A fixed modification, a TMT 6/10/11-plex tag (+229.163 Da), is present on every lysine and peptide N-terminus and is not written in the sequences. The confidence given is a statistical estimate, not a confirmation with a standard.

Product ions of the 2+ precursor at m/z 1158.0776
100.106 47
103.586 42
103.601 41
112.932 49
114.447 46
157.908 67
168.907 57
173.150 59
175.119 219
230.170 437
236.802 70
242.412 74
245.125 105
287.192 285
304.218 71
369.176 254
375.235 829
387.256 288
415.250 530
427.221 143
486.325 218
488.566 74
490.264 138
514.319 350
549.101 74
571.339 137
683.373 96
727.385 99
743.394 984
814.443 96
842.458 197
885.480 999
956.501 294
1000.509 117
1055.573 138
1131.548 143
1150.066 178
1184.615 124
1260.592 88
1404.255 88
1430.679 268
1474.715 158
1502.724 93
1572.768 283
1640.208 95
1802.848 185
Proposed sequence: GQVGGDVNVEMDAAPGVDLSR
Est. probability: 0.99
Mods: only the fixed ones
Theoretical neutral mass: 2314.1426 Da
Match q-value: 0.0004
Neutral mass: 2314.141 Da
Order not fixed by the main ion series: G5-D6, P15-V17, L19-S20
Identified fragments: [(175.119, "y1"), (375.235, "y3"), (490.264, "y4"), (814.443, "y8"), (885.480, "y9"), (1000.509, "y10"), (1131.548, "y11"), (1260.592, "y12"), (287.192, "b1"), (415.250, "b2"), (514.319, "b3"), (571.339, "b4"), (743.394, "b6"), (842.458, "b7"), (956.501, "b8"), (1055.573, "b9"), (1184.615, "b10"), (1430.679, "b12"), (1572.768, "b14"), (245.125, "y2-NH3"), (387.256, "a2"), (486.325, "a3"), (369.176, "PGVD internal"), (230.170, "tag ion")]

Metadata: Organism: Canis lupus familiaris. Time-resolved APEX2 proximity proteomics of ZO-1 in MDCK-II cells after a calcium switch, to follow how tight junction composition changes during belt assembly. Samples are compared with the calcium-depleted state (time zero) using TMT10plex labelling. APEX2 biotin-phenol labelling, SP3 digestion with trypsin, TMT10plex labelling, high-pH fractionation into 6 fractions, nanoLC on Orbitrap Fusion Lumos, data-dependent acquisition. Recorded for this sample: strain: MDCK-II. Digestion was done with trypsin. MS/MS acquired on Orbitrap Fusion Lumos.